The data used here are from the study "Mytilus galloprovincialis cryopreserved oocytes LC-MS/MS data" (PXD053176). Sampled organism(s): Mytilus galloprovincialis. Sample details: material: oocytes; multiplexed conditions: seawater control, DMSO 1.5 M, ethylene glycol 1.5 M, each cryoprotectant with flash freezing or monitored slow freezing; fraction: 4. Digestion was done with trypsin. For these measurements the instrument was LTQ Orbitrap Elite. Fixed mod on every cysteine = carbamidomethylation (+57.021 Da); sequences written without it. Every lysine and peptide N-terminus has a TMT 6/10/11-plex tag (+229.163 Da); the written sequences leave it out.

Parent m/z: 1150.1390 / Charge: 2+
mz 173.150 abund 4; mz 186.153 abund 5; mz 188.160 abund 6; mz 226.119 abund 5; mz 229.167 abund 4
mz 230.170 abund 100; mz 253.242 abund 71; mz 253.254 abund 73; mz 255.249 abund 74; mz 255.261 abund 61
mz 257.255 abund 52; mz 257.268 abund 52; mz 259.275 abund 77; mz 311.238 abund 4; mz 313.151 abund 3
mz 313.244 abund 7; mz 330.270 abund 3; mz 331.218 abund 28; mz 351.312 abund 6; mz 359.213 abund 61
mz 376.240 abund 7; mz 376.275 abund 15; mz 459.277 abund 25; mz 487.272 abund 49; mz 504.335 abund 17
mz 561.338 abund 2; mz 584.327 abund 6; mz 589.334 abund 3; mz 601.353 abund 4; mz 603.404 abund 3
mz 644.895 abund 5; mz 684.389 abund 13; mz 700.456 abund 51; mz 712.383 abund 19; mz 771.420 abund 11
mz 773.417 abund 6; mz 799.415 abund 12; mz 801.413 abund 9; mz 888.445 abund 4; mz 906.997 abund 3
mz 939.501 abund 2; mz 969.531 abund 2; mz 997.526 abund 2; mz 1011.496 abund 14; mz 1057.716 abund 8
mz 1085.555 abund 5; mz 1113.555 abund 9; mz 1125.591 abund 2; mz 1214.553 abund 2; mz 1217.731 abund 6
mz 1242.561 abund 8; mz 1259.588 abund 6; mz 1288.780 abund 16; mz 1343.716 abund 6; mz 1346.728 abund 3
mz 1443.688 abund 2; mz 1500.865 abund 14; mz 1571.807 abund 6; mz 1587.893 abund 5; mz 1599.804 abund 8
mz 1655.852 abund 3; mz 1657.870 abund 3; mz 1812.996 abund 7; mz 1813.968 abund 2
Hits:
1. EQPQSPDACKPVQK (confident, 99%)
Mods: only the fixed ones; Monoisotopic mass: 2298.2611 Da; Bonds covered: 11 of 13; From protein: Vitellogenin (MGAL_10B083961, A0A8B6F3S5); Position in protein: 2450-2463; Order taken from the database: P6-D7, A8-C9
Fragment assignments: 230.170 (intact tag) | 359.213 (b1+) | 700.456 (y4+) | 487.272 (b2+) | 331.218 (a1+) | 459.277 (a2+) | 712.383 (b4+) | 504.335 (y2+) | 1288.780 (y7+) | 376.275 (y1+) | 1011.496 (b7+) | 1500.865 (y9+) | 684.389 (a4+) | 799.415 (b5+) | 771.420 (a5+) | 801.413 (int PDACK) | 1057.716 (y5+) | 1242.561 (b9+) | 1812.996 (y12+) | 584.327 (b3+) | 1587.893 (y10+) | 644.895 (y7++) | 603.404 (y3+) | 589.334 (int ACK) | 906.997 (y12++) | 313.151 (int PQS)